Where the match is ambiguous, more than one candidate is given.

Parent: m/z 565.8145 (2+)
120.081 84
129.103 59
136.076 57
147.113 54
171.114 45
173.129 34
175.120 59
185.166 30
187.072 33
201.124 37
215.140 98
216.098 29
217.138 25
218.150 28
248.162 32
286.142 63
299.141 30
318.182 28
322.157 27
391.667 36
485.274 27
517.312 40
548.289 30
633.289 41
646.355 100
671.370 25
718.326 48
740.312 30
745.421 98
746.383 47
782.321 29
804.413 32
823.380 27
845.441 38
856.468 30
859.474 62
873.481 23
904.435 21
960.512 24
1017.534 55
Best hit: LGSQVETLQR (prob. 99%)
Precursor mass error: +4.7 ppm
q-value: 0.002
Precursor neutral mass: 1129.614 Da
Fragment annotation:
- 171.114: b2
- 175.120: y1
- 485.274: b5
- 517.312: y4
- 646.355: y5
- 745.421: y6
- 873.481: y7
- 960.512: y8
- 1017.534: y9

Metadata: Peptides were produced with trypsin as the protease. Instrument: Orbitrap Fusion Lumos.